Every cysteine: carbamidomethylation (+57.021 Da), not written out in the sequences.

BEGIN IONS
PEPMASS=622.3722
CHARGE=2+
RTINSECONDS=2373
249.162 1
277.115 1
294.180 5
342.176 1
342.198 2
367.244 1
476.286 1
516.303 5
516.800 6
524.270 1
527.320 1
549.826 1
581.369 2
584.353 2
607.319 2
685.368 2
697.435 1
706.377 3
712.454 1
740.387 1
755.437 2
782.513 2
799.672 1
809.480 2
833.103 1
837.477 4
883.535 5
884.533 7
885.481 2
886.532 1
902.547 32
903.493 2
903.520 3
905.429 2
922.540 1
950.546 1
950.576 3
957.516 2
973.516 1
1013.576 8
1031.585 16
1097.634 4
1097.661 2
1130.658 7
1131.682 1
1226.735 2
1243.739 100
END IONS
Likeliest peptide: LVEPLRELFK
Posterior probability: 0.99
Modified residues: none; Share of listed intensity explained: 76%; Taxon: Caulobacter vibrioides; Residues the ladder does not order: P4-E7
Interpreted peaks: 294.180 is y2+, 902.547 is y7+, 1031.585 is y8+, 516.303 is y8++, 1130.658 is y9+, 342.198 is b3+, 837.477 is b7+, 950.576 is b8+, 1097.634 is b9+, 884.533 is y7-H2O+, 1013.576 is y8-H2O+, 1243.739 is p+, 367.244 is PLR internal

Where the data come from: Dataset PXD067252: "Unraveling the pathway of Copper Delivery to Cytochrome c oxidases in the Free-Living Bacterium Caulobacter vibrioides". Organism(s): Caulobacter vibrioides NA1000. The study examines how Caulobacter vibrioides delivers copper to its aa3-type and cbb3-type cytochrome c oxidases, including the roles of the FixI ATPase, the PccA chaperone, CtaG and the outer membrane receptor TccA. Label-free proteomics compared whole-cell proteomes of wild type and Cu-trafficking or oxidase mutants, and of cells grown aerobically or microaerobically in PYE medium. Sample conditions: strain: NA1000; material: whole cells. The digesting enzyme was trypsin. Mass spectrometer: timsTOF Pro.